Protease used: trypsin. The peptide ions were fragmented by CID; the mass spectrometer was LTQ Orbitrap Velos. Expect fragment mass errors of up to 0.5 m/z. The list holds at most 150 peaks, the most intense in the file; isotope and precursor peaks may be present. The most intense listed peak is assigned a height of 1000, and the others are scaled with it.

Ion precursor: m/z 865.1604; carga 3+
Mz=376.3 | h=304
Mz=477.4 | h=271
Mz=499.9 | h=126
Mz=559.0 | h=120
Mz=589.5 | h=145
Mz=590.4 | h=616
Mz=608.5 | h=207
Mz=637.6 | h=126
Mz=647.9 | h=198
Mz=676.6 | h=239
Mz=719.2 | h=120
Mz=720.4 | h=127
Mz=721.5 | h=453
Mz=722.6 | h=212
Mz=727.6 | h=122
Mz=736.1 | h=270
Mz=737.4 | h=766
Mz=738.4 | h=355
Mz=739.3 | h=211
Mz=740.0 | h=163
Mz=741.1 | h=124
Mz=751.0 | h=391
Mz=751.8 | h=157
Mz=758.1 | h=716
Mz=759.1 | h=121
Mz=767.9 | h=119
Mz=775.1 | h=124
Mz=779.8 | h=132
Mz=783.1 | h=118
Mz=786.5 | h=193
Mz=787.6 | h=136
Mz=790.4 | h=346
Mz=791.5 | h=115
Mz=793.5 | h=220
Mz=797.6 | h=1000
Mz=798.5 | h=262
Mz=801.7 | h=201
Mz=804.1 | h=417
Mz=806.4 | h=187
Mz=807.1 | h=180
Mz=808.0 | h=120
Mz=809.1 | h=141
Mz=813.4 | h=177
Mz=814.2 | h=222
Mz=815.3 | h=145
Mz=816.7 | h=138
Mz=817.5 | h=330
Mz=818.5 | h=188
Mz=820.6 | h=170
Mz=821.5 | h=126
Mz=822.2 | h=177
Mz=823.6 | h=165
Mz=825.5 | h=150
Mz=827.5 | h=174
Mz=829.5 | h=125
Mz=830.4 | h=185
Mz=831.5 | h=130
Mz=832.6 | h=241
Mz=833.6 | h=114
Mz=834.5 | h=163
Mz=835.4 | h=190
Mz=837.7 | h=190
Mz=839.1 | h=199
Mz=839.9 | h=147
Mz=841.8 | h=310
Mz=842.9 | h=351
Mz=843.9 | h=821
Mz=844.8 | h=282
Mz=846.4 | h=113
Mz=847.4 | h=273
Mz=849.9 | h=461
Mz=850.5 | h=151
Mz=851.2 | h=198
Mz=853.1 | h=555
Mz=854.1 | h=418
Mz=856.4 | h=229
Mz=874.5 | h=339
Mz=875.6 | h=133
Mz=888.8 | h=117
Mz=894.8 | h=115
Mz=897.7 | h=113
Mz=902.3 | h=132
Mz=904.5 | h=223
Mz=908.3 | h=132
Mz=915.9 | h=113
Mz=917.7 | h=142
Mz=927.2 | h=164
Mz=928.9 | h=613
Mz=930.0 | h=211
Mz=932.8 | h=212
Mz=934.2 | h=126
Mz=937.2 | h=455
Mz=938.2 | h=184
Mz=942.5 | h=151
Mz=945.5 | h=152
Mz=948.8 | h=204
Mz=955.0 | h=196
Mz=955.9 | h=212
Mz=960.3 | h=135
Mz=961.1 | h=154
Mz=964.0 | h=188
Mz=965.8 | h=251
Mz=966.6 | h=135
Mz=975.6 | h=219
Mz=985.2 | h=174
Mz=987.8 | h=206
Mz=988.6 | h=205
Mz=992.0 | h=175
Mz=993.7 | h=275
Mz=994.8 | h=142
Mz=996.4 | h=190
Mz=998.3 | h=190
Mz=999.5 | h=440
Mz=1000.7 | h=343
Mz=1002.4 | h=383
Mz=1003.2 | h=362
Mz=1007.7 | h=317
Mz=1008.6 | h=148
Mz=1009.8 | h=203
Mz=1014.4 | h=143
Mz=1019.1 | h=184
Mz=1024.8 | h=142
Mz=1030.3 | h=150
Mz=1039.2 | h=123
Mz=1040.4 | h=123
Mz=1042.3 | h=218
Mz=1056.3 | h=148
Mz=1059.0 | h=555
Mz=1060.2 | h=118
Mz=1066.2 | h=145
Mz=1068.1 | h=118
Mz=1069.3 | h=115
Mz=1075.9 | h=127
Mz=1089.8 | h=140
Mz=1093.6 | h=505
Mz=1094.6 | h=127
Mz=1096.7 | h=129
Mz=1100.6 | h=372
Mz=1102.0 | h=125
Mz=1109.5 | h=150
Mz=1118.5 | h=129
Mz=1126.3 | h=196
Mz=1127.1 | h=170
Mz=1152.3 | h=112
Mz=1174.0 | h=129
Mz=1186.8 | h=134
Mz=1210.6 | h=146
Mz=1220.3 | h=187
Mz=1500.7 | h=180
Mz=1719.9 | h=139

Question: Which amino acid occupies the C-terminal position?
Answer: Lysine, symbol K.

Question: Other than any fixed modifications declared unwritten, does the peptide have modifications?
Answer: Yes. What should be reported: a TMT 6/10/11-plex tag on the N-terminus and a TMT 6/10/11-plex tag on K18.

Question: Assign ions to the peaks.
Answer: y1 = 376.3, y2 = 477.4, y3 = 590.4, y4-17 = 720.4, b4 = 721.5, b4 isotope = 722.6, y4 = 737.4, y4 isotope = 738.4, y11^2 = 751.0, b12^2 = 804.1, y5 = 874.5, y5 isotope = 875.6, b14^2 = 928.9, y14^2 = 937.2, y15^2 or b15-18^2 = 993.7, b15^2 = 1002.4, b16^2 = 1059.0, b7 = 1093.6, b7 isotope = 1094.6, b17-18^2 = 1100.6, b17^2 = 1109.5, y17^2 = 1126.3, b13 = 1719.9

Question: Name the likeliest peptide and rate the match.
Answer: [TMT6plex]-LHQLPFQPTADELHFLTK[TMT6plex]
Confidence in the match: 0.99

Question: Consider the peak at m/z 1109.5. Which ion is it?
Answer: Ion: b17^2. m/z: 1109.5. Corresponds to the first 17 residues (LHQLPFQPTADELHFLT), charge 2+.

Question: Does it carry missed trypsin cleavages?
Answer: No.